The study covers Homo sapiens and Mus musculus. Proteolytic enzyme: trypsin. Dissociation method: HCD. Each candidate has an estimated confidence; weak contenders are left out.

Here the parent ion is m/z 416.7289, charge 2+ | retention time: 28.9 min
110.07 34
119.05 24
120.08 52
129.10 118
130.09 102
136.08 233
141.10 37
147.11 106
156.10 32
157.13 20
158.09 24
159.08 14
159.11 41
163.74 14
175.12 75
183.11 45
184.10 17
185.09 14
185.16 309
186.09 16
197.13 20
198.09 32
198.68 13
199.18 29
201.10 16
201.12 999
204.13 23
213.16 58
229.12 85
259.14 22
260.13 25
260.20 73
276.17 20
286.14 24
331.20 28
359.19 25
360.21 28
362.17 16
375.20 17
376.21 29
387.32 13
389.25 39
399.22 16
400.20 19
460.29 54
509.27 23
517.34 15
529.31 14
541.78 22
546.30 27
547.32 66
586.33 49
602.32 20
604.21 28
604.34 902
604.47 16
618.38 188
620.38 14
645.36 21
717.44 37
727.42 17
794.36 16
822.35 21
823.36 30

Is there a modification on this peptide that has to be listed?
No, there is none to report.

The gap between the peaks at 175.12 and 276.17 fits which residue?
For a gap of 101.05, the match is threonine (T), with residue mass 101.05.

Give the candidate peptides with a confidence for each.
DIGSALTR
Probability correct: 0.99

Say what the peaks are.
{"y1-NH3": 158.09, "int SA": 159.08, "y1": 175.12, "a2": 201.12, "b2": 229.12, "y2-NH3": 259.14, "y2": 276.17, "b3": 286.14, "y3": 389.25, "y4": 460.29, "y5-H2O": 529.31, "y5": 547.32, "y6-H2O": 586.33, "y6": 604.34}

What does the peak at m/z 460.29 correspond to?
m/z 460.29 is identified as y4, representing the last 4 residues (ALTR), charge 1+.

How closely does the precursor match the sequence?
Since the calculated m/z is 416.7298, the error works out to -2.1 ppm.

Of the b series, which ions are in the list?
b2 and b3.